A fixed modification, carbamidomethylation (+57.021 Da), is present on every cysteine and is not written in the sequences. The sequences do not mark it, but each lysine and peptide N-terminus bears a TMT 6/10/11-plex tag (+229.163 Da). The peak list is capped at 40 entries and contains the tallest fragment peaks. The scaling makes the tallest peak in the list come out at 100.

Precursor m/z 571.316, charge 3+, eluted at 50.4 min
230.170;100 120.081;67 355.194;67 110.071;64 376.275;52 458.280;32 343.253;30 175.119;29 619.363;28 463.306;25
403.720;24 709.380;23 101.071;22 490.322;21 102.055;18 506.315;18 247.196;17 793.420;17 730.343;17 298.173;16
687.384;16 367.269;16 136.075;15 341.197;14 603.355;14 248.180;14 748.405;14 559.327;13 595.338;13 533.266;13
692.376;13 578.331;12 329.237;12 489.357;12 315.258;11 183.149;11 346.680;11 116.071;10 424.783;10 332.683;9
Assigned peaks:
110.071 Imm-H
230.170 tag ion
298.173 b3^2
315.258 a1
343.253 b1
346.680 b4-NH3^2
355.194 b4^2
376.275 y1
403.720 b5^2
463.306 y2
578.331 y3
595.338 b3
692.376 y4
709.380 b4
793.420 y5
What it could be:
* LHDNPLTNDSK [0.98]
Mods: only the fixed ones
Molecular formula: C68[13C]8H124N18[15N]2O24
Calculated monoisotopic mass: 1710.9306 Da
Matched intensity: 51%
Protein: N-alpha-acetyltransferase 16, NatA auxiliary subunit (Naa16, Q9DBB4)

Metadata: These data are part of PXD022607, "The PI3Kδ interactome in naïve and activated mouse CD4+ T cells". Material from Mus musculus was analysed. Experimental condition: material: CD4+ T cell blasts; extract: streptavidin affinity purification; mixed: p110δ-AviTag vs control pull-down, unstimulated vs TCR-stimulated. Digestion: trypsin. The fragmentation method was HCD, and the measurements were made on Q Exactive Plus.